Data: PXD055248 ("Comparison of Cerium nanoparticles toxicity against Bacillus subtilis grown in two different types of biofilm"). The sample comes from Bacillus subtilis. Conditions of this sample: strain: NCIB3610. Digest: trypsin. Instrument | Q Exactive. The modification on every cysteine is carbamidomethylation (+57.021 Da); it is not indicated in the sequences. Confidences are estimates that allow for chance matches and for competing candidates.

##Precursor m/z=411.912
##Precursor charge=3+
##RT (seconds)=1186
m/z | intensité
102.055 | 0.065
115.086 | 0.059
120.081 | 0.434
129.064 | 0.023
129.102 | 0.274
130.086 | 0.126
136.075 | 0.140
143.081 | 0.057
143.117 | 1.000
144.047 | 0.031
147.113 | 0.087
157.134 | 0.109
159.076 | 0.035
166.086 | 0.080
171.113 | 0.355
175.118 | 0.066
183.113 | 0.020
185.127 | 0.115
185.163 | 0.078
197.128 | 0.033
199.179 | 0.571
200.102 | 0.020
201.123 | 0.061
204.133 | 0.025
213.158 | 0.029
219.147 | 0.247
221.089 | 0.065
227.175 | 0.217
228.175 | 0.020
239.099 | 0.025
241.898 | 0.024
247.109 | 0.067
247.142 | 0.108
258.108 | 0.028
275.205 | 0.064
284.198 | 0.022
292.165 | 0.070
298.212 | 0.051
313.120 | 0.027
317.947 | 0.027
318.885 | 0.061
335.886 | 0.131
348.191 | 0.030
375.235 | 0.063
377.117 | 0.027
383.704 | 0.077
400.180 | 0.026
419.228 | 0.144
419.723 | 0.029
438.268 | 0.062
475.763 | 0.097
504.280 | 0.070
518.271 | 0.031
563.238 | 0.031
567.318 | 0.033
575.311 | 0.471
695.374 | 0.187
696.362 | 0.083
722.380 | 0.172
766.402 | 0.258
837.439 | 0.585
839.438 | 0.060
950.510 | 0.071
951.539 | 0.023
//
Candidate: AVIIAAGAEYKK (0.99)
PTMs: none; Calculated mass: 1232.7129 Da; Matched intensity: 65%; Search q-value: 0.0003; Organism: Bacillus subtilis; Neutral mass: 1232.714 Da; Residues the ladder does not order: A1-V2, G7-A8
Ion assignments: 102.055 = Imm-E, 115.086 = internal AA-CO, 129.064 = internal AG, 129.102 = y1-H2O, 130.086 = y1-NH3, 136.075 = Imm-Y, 143.081 = internal AA, 143.117 = a2, 147.113 = y1, 157.134 = internal IA-CO, 171.113 = b2, 185.127 = internal IA, 185.163 = internal VI-CO, 199.179 = internal II-CO, 200.102 = internal AAG, 213.158 = internal VI, 227.175 = internal II, 258.108 = internal GAE, 275.205 = y2, 284.198 = b3, 292.165 = internal YK, 298.212 = internal IIA, 348.191 = y6(2+), 383.704 = y7(2+), 419.228 = y8(2+), 438.268 = y3, 475.763 = y9(2+), 567.318 = y4, 695.374 = y6, 766.402 = y7, 837.439 = y8
Looks chimeric with: VFAEISR, charge 2, m/z 411.23; its peaks: 175.118 = y1, 247.142 = b2, 375.235 = y3, 504.280 = y4, 575.311 = y5, 722.380 = y6